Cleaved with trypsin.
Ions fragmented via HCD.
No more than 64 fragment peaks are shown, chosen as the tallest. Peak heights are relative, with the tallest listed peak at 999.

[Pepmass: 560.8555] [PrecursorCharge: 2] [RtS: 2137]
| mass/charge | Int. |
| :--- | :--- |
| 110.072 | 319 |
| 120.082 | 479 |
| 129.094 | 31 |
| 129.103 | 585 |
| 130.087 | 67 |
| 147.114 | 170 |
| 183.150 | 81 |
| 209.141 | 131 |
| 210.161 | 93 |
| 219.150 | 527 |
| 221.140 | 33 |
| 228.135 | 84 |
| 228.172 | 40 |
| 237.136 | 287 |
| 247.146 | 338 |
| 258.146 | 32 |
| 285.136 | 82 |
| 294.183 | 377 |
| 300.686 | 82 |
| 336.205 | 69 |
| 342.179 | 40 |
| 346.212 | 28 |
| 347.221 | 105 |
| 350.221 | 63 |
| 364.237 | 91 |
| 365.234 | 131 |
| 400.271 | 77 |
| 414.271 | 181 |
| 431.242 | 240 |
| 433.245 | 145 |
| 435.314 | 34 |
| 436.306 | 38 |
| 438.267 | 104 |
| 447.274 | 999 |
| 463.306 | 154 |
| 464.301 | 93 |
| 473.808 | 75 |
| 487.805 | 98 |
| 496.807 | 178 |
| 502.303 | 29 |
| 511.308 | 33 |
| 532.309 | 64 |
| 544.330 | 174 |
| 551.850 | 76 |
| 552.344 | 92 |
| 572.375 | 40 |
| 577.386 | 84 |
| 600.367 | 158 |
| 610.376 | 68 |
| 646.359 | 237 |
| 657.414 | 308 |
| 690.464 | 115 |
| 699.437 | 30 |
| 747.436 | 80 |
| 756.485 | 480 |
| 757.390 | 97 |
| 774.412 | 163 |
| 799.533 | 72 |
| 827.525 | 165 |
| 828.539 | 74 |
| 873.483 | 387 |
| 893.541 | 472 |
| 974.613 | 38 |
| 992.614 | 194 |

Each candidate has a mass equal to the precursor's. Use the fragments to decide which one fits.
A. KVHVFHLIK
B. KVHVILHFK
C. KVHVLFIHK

Option: B; peptide: KVHVILHFK. b and y ions matched: 11 for A, 18 for B and 13 for C.

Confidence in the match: 0.99
Peak identities: 110.072 imm. H; 120.082 imm. F; 129.103 y1-H2O; 130.087 y1-NH3; 147.114 y1; 209.141 VH-CO internal; 210.161 b2-H2O; 228.172 b2; 237.136 VH internal; 285.136 HF internal; 294.183 y2; 336.205 VHV internal; 347.221 b3-H2O; 350.221 HVI internal; 364.237 ILH internal; 365.234 b3; 414.271 b7++; 431.242 y3; 436.306 a4; 447.274 y7++; 463.306 HVIL internal; 464.301 b4; 487.805 b8++; 496.807 y8++; 511.308 ILHF internal; 544.330 y4; 551.850 precursor-H2O++; 552.344 precursor-NH3++; 577.386 b5; 657.414 y5; 690.464 b6; 756.485 y6; 799.533 a7; 827.525 b7; 893.541 y7; 974.613 b8; 992.614 y8